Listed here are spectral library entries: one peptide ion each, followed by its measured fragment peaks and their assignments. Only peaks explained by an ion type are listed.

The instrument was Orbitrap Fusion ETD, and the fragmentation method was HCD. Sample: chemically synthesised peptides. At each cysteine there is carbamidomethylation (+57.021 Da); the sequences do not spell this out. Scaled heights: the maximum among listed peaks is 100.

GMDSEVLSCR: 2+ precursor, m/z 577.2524
161.074;43 (a2+)
175.118;14 (y1+)
189.069;32 (b2+)
304.095;17 (b3+)
335.147;12 (y2+)
422.181;56 (y3+)
460.227;10 (VLSC internal)
535.265;100 (y4+)
536.275;34 (y4+ M+1)
634.333;79 (y5+)
763.373;38 (y6+)
850.408;49 (y7+)
965.434;90 (y8+)
Match probability: 0.99

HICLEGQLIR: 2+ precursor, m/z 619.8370
110.071;36 (imm. H)
175.119;16 (y1+)
223.155;68 (a2+)
251.150;37 (b2+)
586.367;12 (y5+)
610.828;5 (precursor-H2O++)
653.310;4 (b5+)
715.410;11 (y6+)
828.495;15 (y7+)
971.501;5 (y8-NH3+)
988.524;100 (y8+)
1101.608;26 (y9+)
Match probability: 0.99

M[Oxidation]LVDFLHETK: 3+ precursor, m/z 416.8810
110.071;61 (imm. H)
120.081;51 (imm. F)
129.102;33 (y1-H2O+)
130.086;19 (y1-NH3+)
147.112;26 (y1+)
215.102;15 (VD internal)
233.131;74 (a2+)
248.160;40 (y2+)
257.634;36 (y4++)
267.108;46 (HE internal)
314.176;16 (y5++)
359.192;34 (y3-H2O+)
377.202;22 (y3+)
387.710;33 (y6++)
395.548;100 (precursor-CH4SO+++)
411.222;24 (b4-CH4SO+)
445.223;42 (y7++)
494.759;28 (y8++)
496.252;15 (y4-H2O+)
514.261;96 (y4+)
558.291;41 (b5-CH4SO+)
627.345;34 (y5+)
671.377;25 (b6-CH4SO+)
774.412;33 (y6+)
889.440;46 (y7+)
Match probability: 0.99

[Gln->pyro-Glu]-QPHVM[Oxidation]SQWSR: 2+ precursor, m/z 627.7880
110.071;10 (imm. H)
159.091;2 (imm. W)
175.119;9 (y1+)
181.097;4 (a2+)
191.081;10 (b2-H2O+)
209.092;4 (b2+)
209.139;10 (HV-CO internal)
237.134;8 (HV internal)
245.124;4 (y2-NH3+)
262.150;10 (y2+)
318.156;4 (a3+)
346.150;47 (b3+)
417.224;43 (a4+)
445.219;28 (b4+)
448.230;9 (y3+)
491.746;23 (y8-CH4SO++)
514.740;2 (y8-H2O++)
523.745;33 (y8++)
528.256;6 (b5-CH4SO+)
576.286;6 (y4+)
592.253;11 (b5+)
595.788;100 (precursor-CH4SO++)
618.782;11 (precursor-H2O++)
663.320;28 (y5+)
679.285;2 (b6+)
746.357;57 (y6-CH4SO+)
792.345;2 (y6-H2O+)
807.342;4 (b7+)
810.356;28 (y6+)
845.425;20 (y7-CH4SO+)
909.422;14 (y7+)
982.487;6 (y8-CH4SO+)
1046.485;5 (y8+)
Match probability: 0.99